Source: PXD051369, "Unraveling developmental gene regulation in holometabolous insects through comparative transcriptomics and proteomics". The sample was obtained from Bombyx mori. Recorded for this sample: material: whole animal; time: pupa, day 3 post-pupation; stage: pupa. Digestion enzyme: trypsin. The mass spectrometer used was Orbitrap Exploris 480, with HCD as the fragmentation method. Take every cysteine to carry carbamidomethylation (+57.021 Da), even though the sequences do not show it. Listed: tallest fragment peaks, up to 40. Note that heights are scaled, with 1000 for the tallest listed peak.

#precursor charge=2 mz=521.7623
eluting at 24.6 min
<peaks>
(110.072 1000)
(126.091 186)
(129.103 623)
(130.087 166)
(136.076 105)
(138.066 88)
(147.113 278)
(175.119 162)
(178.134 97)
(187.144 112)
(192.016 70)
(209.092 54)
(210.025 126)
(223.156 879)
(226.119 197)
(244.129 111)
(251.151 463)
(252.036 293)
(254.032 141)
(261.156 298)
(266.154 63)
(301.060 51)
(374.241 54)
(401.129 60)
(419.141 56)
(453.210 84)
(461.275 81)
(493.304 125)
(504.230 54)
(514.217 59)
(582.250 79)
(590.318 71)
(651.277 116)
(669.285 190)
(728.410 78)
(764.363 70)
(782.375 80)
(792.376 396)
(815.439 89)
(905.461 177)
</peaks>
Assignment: HISDESLNK [99%]
Cleavages seen: 7 of 8
From protein: Cysteine proteinase (A0A8R2C5E0)
Location: 1644-1652
Organism: Bombyx mori
Neutral mass: 1041.510 Da
Residues whose order the peaks leave open: S3-D4
Explained peaks:
147.113	y1+
261.156	y2+
374.241	y3+
461.275	y4+
590.318	y5+
792.376	y7+
905.461	y8+
251.151	b2+
453.210	b4+
582.250	b5+
669.285	b6+
782.375	b7+
129.103	y1-H2O+
130.087	y1-NH3+
244.129	y2-NH3+
651.277	b6-H2O+
764.363	b7-H2O+
223.156	a2+
419.141	internal SDES
110.072	immonium H